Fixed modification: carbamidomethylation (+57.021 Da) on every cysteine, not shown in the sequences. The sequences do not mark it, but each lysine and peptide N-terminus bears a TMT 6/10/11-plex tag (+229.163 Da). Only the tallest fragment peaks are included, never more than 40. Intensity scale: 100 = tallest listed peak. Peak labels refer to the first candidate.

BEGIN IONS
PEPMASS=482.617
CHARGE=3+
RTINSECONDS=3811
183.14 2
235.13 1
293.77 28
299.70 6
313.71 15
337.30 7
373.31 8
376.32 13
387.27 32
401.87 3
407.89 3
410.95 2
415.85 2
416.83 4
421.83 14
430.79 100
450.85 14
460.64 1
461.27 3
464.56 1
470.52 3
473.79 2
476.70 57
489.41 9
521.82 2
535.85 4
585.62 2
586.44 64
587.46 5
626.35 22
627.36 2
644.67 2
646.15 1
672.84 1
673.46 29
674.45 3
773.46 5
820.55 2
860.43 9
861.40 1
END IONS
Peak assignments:
- y1, 376.32
- y2, 489.41
- y3, 586.44
- y3++, 293.77
- y4, 673.46
- y4++, 337.30
- y5, 820.55
- y7+++, 373.31
- b3, 626.35
- b3++, 313.71
- b4, 773.46
- b4++, 387.27
- b5, 860.43
- b5++, 430.79
- b7++, 535.85
- y5-H2O++, 401.87
- b5-H2O++, 421.83
- a2, 461.27
- p-H2O+++, 476.70
- y3 isotope, 587.46
- b3 isotope, 627.36
- y4 isotope, 674.45
- b5 isotope, 861.40
Assignment: VCHFSPLK [99%]
Modifications: only the fixed ones
Chemical formula: C61[13C]8H110N14[15N]2O15S
Calculated mass: 1444.8266 Da
Intensity explained: 90%
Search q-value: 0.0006
Source protein: Proliferation-associated protein 2G4 (PA2G4, Q9UQ80)
Location: 86-93
Organism: Homo sapiens
Precursor neutral mass: 1444.829 Da
Termini: one end was not made by the enzyme
Residues the ladder does not order: C2-H3

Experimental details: Species: Homo sapiens. Sample conditions: run type: fraction series; strain: Jurkat; material: cells; health: T-cell acute lymphoblastic leukemia cell line; time: 4 hours; tmt channels: vehicle (DMSO) x3, ALV1 1 µM, ALV2 1 µM; fraction: 7. Peptides were generated by digestion with trypsin. The measurements used Orbitrap Fusion Lumos as the mass spectrometer and CID for fragmentation. The fragment scans are low resolution (about ±0.5 m/z).